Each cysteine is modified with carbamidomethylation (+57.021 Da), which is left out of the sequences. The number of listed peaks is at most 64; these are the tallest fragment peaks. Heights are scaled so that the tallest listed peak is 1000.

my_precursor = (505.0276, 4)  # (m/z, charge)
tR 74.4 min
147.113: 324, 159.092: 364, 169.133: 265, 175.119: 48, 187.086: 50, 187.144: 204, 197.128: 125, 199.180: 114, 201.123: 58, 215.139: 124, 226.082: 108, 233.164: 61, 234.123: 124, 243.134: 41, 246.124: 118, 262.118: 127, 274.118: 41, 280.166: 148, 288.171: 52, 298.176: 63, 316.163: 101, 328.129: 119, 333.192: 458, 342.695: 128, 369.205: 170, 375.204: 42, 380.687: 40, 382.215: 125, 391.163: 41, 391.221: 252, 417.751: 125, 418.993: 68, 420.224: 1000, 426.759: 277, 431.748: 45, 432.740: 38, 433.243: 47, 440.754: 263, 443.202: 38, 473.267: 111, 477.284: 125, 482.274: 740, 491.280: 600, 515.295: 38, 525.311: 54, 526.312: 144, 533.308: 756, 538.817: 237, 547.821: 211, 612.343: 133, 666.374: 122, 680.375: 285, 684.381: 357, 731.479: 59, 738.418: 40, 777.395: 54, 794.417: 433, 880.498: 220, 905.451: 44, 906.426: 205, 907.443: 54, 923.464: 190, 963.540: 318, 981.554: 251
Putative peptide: KLFHGTPVTIENFLSWK - 99%
Mods: none
Chemical formula: C97H145N23O24
Matched intensity: 85%
Backbone bonds with an ion: 12 of 16
Taxon: Mus musculus
Fragment assignments: {"y1": 147.113, "imm. W": 159.092, "internal-PV-CO": 169.133, "internal-TI-CO": 187.144, "internal-PV": 197.128, "internal-VT": 201.123, "internal-TI": 215.139, "internal-NF-CO": 234.123, "internal-IE": 243.134, "internal-SW-CO": 246.124, "internal-NF": 262.118, "internal-SW": 274.118, "internal-TPV-H2O": 280.166, "internal-TPV": 298.176, "y2-NH3": 316.163, "y2": 333.192, "b6^2": 342.695, "internal-NFL": 375.204, "b7-H2O^2": 382.215, "internal-ENF": 391.163, "b7^2": 391.221, "y3": 420.224, "b8-H2O^2": 431.748, "b8^2": 440.754, "internal-FHGT": 443.202, "b9-H2O^2": 482.274, "b9^2": 491.280, "y4-H2O": 515.295, "b4": 526.312, "y4": 533.308, "b10-H2O^2": 538.817, "b10^2": 547.821, "b11^2": 612.343, "b6-H2O": 666.374, "y5": 680.375, "b6": 684.381, "y6-NH3": 777.395, "y6": 794.417, "b8": 880.498, "y7-H2O": 905.451, "y7-NH3": 906.426, "y7": 923.464, "b9-H2O": 963.540, "b9": 981.554}

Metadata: Taxon: Mus musculus. Proteins were proteolysed with trypsin. The mass spectrometer used was Q Exactive, with HCD as the fragmentation method.